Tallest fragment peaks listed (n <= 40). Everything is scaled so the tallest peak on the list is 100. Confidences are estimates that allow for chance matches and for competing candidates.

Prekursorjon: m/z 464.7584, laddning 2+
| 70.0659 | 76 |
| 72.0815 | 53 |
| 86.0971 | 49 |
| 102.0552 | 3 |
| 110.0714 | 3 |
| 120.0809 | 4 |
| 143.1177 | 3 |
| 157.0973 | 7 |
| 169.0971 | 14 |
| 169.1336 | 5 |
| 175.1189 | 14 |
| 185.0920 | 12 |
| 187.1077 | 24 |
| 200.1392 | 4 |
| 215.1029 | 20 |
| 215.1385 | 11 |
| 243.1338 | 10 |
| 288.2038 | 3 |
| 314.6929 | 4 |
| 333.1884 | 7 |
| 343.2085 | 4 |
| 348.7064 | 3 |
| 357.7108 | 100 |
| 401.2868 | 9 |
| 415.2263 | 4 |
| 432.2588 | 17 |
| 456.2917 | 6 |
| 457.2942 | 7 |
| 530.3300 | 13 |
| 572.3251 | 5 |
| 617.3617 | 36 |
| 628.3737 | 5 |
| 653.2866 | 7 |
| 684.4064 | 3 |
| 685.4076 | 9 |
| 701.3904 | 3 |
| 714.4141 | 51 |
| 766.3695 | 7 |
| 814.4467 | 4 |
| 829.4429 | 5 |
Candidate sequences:
  VDPSELLR (prob. 99%)
Mods: none; Calculated monoisotopic mass: 927.5025 Da; Error: -0.3 ppm; Matched intensity: 81%; Neutral mass: 927.502 Da
Explained peaks: y(6)++ at 357.71, Imm-P at 70.07, Imm-V at 72.08, y(6) at 714.41, Imm-L/I at 86.10, y(5) at 617.36, a(2) at 187.11, b(2) at 215.10, y(1) at 175.12, y(4) at 530.33, int(PS) at 185.09, int(EL-CO) at 215.14, int(EL) at 243.13, y(3) at 401.29, int(PS-CO) at 157.10, y(7) at 829.44, y(7)++ at 415.23, y(6)-H2O++ at 348.71, y(2) at 288.20, Imm-E at 102.06

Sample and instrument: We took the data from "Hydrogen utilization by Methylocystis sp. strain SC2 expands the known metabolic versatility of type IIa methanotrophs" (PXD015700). Sample organism: Methylocystis hydrogenophila. Peptides were generated by digestion with trypsin. The peptides were measured on Q Exactive.